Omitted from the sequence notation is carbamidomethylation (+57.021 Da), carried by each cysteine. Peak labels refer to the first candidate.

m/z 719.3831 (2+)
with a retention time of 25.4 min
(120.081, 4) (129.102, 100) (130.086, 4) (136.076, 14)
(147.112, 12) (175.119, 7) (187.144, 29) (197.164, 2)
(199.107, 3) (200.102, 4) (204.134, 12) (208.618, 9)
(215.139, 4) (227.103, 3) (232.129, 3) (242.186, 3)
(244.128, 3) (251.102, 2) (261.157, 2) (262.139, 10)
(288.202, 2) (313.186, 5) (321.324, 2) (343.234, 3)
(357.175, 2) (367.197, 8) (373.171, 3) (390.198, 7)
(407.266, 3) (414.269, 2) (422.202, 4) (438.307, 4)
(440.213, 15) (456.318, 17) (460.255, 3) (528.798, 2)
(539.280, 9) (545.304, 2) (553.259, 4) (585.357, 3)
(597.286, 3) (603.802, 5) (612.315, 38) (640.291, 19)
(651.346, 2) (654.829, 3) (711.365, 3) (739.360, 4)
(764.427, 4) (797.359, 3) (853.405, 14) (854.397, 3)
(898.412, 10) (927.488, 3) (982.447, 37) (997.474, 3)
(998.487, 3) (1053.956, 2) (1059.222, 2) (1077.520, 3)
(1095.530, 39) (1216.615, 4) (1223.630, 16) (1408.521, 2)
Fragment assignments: 147.11: y1; 262.14: y2; 390.20: y3; 553.26: y4; 640.29: y5; 739.36: y6; 853.41: y7; 982.45: y8; 1095.53: y9; 1223.63: y10; 612.32: y10^2; 215.14: b2; 343.23: b3; 456.32: b4; 585.36: b5; 129.10: y1-18; 130.09: y1-17; 244.13: y2-18; 373.17: y3-17; 1077.52: y9-18; 603.80: y10-17^2; 438.31: b4-18; 187.14: a2; 242.19: internal-LK; 251.10: internal-SY; 357.18: internal-IEN; 136.08: immonium Y
Peptide matches:
- TLKIENVSYQDK [secure, 99%]
PTMs: none
Precursor mass error: +0.4 ppm
Cleavages seen: 10 of 11
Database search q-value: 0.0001
Protein match: Neural cell adhesion molecule L1-like protein (CHL1, O00533)
Residues: 294-305
Species: Homo sapiens
Precursor neutral mass: 1436.752 Da

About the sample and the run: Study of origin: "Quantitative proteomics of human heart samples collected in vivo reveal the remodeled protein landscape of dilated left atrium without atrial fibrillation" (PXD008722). organism=Homo sapiens. Experimental condition: material: right atrium biopsy; clinical group: mitral valve regurgitation; fraction: 7. Enzymatic digestion was performed using trypsin. Run on Q Exactive, fragmented with HCD.